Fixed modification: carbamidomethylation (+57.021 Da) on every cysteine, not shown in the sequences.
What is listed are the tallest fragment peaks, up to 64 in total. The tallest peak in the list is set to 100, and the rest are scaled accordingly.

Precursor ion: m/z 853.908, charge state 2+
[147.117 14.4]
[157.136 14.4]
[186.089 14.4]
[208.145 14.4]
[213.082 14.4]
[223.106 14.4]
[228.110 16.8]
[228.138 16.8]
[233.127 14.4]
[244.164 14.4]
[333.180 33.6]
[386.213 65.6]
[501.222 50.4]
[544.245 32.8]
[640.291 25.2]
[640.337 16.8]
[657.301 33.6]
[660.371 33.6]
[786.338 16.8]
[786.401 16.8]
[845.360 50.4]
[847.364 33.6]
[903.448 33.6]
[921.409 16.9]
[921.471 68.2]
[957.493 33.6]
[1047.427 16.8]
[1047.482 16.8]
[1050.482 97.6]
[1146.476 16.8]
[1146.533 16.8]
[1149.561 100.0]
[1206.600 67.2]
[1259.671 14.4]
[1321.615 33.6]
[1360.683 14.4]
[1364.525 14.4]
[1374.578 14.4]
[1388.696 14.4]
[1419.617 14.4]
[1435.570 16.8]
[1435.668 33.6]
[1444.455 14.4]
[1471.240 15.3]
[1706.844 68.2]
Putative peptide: TGINDGVETCVVEWK (90%)
Chemical formula: C73H115N19O26S
Calculated mass: 1705.7981 Da
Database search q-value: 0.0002
Residues whose order the peaks leave open: T1-I3, E8-C10, V11-K15
Fragment matches:
a3+	244.164
b5+	501.222
b7-NH3+	640.291
y5+	660.371
y7-H2O+	903.448
b10+	1047.427
y8+	1050.482
y9+	1149.561
y10+	1206.600
y11+	1321.615
y12+	1435.668

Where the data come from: Recorded for this sample: organism: Schwanniomyces etchellsii; strain: CECT 11406; material: yeast cells. Enzymatic digestion was performed using trypsin. Recorded on TripleTOF 6600+.